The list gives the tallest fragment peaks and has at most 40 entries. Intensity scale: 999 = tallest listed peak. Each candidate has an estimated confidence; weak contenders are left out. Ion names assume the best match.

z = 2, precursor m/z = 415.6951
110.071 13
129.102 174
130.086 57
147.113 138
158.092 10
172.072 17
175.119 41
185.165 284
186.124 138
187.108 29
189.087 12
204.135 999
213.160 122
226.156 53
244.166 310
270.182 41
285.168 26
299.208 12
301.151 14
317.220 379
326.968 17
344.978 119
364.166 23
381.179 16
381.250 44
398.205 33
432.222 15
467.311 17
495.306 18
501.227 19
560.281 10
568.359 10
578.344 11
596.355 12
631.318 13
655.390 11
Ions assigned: immonium H (110.07), y1-H2O (129.10), y1-NH3 (130.09), y1 (147.11), y2-H2O (186.12), y2-NH3 (187.11), a2 (189.09), y2 (204.14), y3 (364.17), y4 (501.23)
Likeliest peptide: DTIHC[Carbamidomethyl]GK [98%]
Modified residues: carbamidomethylation on C5
Formula: C33H55N11O12S
Calculated mass: 829.3752 Da
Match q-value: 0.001
Source protein: Zinc finger protein 185 (ZNF185, O15231)
Species: Homo sapiens
Residues whose order the peaks leave open: D1-I3

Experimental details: Sample organism: Homo sapiens. Sample conditions: strain: HEK293T; material: cells; genotype: overexpression of Flag-tagged Amuc_2172; treatment: bait: Flag-Amuc_2172; extract: anti-Flag immunoprecipitation. Cleavage enzyme: trypsin. Fragmentation was carried out by HCD, with Orbitrap Fusion Lumos as the instrument.